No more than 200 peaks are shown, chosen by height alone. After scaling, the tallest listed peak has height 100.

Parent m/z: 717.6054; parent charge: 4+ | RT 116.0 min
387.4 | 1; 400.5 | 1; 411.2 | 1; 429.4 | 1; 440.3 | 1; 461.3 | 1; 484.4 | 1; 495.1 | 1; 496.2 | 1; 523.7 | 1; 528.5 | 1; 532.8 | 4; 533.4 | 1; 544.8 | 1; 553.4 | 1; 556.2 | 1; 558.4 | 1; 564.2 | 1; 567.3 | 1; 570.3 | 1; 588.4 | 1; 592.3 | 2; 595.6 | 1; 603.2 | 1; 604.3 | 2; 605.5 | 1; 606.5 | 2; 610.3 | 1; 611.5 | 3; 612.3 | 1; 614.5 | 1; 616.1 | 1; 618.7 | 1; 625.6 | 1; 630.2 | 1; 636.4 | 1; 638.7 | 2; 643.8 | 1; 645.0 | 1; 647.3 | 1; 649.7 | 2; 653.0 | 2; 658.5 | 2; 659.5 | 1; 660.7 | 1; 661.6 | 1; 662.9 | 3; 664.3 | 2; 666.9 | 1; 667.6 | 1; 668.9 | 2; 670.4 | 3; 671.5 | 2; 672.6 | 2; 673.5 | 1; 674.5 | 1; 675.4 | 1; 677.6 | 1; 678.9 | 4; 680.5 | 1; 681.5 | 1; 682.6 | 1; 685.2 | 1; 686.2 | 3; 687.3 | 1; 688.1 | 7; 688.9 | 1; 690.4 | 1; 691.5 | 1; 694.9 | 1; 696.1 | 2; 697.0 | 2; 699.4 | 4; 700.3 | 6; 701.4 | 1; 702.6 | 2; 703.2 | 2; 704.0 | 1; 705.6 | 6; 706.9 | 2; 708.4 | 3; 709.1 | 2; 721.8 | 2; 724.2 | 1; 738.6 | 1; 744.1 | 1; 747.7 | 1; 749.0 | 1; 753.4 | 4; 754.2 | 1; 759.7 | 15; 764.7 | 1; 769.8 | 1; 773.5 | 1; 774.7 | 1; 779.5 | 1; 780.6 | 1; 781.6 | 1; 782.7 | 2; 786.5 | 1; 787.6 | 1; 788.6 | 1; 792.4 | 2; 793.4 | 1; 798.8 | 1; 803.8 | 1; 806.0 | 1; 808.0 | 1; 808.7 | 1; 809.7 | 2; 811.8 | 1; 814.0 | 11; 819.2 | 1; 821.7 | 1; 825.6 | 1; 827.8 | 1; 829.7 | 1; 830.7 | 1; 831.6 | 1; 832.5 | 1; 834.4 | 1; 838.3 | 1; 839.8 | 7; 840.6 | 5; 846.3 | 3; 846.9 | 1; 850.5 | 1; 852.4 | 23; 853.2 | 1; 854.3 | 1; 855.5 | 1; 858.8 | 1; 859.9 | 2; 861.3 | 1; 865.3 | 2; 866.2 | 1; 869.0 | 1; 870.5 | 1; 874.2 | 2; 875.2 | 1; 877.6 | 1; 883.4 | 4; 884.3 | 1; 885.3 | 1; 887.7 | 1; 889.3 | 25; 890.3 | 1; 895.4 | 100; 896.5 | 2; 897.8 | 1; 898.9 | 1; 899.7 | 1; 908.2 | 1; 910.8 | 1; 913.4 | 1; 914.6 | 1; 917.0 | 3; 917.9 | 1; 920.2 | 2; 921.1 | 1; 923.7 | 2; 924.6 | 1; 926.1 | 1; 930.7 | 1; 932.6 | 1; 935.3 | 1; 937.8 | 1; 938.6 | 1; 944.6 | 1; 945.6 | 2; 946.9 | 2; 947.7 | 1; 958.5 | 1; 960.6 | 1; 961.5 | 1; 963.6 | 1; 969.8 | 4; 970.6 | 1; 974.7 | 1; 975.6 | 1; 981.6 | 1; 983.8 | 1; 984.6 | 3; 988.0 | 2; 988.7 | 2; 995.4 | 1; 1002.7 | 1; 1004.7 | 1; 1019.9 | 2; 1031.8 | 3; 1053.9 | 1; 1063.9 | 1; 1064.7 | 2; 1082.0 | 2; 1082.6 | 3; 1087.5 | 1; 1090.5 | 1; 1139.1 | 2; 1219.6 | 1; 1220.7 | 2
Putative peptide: AIEDYLTSEVYHLDKDTTSQINSPK
ID confidence: 99%
Modifications: none
Molecular formula: C125H195N31O46
Calculated mass: 2866.3872 Da
Precursor error: +1.8 ppm
Explained intensity: 38%
Bonds covered: 7 of 24
Source protein: Phosphoglucomutase (NWMN_2388, A0A0H3KAD4)
Taxon: Staphylococcus aureus
Precursor neutral mass: 2866.392 Da
Fragment matches: y6 (686.2), y6 isotope (687.3), y14^2 (792.4), y21^3 (814.0), y22^3 (852.4), b15^2 or y23-18^3 (889.3), y23^3 (895.4), b16^2 (946.9), y18^2 (1031.8)

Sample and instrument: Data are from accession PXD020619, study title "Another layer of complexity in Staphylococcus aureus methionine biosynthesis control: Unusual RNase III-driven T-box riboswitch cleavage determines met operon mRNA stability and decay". Sample source (organism): Staphylococcus aureus subsp. aureus str. Newman. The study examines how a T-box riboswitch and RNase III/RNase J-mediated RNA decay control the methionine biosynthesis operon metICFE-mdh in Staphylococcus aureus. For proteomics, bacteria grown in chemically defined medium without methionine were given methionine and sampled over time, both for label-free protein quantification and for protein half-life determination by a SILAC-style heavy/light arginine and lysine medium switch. Proteolysis: trypsin. Fragmentation | CID. Fragments were measured at unit resolution, so match them within 0.5 m/z.